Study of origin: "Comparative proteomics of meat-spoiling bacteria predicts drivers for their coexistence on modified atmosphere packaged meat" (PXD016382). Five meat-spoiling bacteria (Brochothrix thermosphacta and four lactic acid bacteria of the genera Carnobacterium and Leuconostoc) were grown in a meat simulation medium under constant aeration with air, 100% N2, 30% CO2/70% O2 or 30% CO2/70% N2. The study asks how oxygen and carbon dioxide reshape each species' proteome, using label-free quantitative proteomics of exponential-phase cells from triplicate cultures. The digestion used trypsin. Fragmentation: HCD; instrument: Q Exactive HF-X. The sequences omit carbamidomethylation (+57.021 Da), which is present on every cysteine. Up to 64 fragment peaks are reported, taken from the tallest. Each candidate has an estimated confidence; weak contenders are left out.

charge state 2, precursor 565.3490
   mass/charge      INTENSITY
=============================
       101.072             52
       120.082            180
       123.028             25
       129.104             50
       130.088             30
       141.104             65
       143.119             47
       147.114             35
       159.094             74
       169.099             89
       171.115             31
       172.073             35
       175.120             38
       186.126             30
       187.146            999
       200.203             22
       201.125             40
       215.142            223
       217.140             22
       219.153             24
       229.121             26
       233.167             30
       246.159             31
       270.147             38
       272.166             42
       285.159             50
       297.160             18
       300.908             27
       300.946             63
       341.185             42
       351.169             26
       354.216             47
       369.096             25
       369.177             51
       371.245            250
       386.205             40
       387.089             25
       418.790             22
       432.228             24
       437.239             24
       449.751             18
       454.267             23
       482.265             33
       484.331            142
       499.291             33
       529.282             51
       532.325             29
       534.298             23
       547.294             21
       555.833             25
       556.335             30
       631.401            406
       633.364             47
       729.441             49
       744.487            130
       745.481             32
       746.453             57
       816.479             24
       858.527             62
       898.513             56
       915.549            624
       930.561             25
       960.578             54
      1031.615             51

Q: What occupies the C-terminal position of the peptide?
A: Valine, i.e. V.

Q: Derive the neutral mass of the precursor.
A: That works out to 1128.683 Da: (m/z − 1.00728) × 2.

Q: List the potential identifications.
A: TLGNLFIPRV
Probability correct: 0.99

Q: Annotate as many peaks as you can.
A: 120.082 (imm. F), 143.119 (internal-LG-CO), 171.115 (internal-LG), 172.073 (internal-GN), 187.146 (a2), 215.142 (b2), 272.166 (b3), 285.159 (internal-LGN), 354.216 (y3-NH3), 369.177 (b4-NH3), 371.245 (y3), 386.205 (b4), 432.228 (internal-GNLF), 482.265 (b5-NH3), 484.331 (y4), 499.291 (b5), 556.335 (precursor-H2O++), 631.401 (y5), 744.487 (y6), 858.527 (y7), 915.549 (y8)

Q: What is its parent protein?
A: Ornithine carbamoyltransferase (argF, A0AAW8R9Z6, Carnobacterium divergens), residues 329 to 338 (shared; other genes: 1).

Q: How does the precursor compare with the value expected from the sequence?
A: That is an error of +15.8 ppm, since the calculated m/z is 565.3400.

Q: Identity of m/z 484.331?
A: That's y4 at m/z 484.331, in other words the last 4 residues (IPRV), charge 1+.

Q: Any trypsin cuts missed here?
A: Uncut after R9; total 1.